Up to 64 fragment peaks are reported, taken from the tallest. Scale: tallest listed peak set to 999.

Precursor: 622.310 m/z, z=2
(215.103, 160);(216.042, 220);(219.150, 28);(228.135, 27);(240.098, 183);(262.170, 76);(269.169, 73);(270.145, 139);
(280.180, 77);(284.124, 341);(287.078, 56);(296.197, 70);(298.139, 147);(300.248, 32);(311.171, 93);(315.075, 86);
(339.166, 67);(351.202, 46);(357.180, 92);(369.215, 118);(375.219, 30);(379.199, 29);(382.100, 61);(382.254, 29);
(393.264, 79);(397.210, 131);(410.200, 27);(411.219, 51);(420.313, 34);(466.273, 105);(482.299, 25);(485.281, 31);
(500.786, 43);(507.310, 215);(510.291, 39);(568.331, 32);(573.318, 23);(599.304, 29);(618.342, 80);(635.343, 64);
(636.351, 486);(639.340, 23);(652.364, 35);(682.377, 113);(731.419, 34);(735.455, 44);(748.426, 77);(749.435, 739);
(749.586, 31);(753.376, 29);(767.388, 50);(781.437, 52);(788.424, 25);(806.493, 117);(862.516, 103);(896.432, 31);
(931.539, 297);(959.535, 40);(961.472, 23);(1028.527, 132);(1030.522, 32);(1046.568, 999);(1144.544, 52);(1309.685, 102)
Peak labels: 1046.568 is y9-H3PO4; 749.435 is y6; 636.351 is y5; 284.124 is b3-H3PO4; 931.539 is y8-H3PO4; 507.310 is y4; 215.103 is b2; 397.210 is b4-H3PO4; 466.273 is y8-H3PO4(2+); 862.516 is y7; 357.180 is int(LEN); 618.342 is y5-H2O; 393.264 is y3; 280.180 is y2; 262.170 is y2-H2O; 339.166 is int(LEN-H2O); 382.100 is b3; 1144.544 is y9; 510.291 is b5-H3PO4; 731.419 is y6-H2O; 375.219 is y6(2+); 753.376 is b7-H3PO4; 228.135 is int(NL); 639.340 is b6-H3PO4; 573.318 is parent-H3PO4(2+)
Shortlist:
1) VDS(ph)LLENLEK(+4), 0.99
Molecular formula: C50H83[2H]4N12O22P | Theoretical neutral mass: 1242.6047 Da | Cleavages seen: 8 of 9

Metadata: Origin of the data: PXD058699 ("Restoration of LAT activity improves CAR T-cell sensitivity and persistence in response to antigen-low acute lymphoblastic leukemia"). Origin (species): Homo sapiens. The sample was digested using trypsin. These spectra were measured on Q Exactive HF-X. Charge deconvolution was applied to those fragments whose charge was readable.